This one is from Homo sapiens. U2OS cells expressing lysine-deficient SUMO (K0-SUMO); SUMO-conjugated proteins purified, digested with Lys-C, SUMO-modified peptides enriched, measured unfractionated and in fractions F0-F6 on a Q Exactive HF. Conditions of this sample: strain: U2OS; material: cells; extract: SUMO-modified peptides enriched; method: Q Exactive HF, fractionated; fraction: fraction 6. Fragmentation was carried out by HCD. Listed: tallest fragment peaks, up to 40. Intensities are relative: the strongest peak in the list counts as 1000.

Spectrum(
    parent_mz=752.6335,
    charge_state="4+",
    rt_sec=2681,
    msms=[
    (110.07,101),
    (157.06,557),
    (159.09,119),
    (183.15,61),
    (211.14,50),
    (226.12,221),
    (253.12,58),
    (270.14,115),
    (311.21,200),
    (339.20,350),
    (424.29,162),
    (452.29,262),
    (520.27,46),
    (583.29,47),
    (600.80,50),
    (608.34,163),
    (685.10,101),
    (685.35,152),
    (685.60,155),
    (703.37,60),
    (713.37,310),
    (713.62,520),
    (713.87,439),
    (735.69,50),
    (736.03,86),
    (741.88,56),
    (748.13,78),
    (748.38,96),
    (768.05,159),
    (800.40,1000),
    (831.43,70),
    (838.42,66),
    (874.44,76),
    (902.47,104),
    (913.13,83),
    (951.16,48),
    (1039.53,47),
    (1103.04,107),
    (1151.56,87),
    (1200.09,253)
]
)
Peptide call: (+42.01)-DLPGAIPPPMSAAHQLQAMHAQSAELQR
ID confidence: 90%
PTMs: acetylation on the N-terminus | Chemical formula: C129H207N39O40S2 | Calculated monoisotopic mass: 3006.4804 Da | Explained intensity: 74% | Source protein: Arginine-glutamic acid dipeptide repeats protein (RERE, Q9P2R6) | Organism: Homo sapiens | Precursor neutral mass: 3006.505 Da
Marked peaks:
703.37: y6
831.43: y7
902.47: y8
1039.53: y9
520.27: y9²⁺
741.88: y13²⁺
874.44: y15²⁺
583.29: y15³⁺
1103.04: y20²⁺
735.69: y20³⁺
1151.56: y21²⁺
768.05: y21³⁺
1200.09: y22²⁺
800.40: y22³⁺
913.13: y26³⁺
685.10: y26⁴⁺
713.37: y27⁴⁺
253.12: b2-H2O
748.13: precursor-H2O⁴⁺
748.38: precursor-NH3⁴⁺
183.15: LP-CO internal
211.14: LP internal
226.12: PGA internal
339.20: LPGA internal
110.07: Imm-H
685.35: y26⁴⁺ isotope
685.60: y26⁴⁺ 2nd isotope
713.62: y27⁴⁺ isotope
713.87: y27⁴⁺ 2nd isotope
736.03: y20³⁺ isotope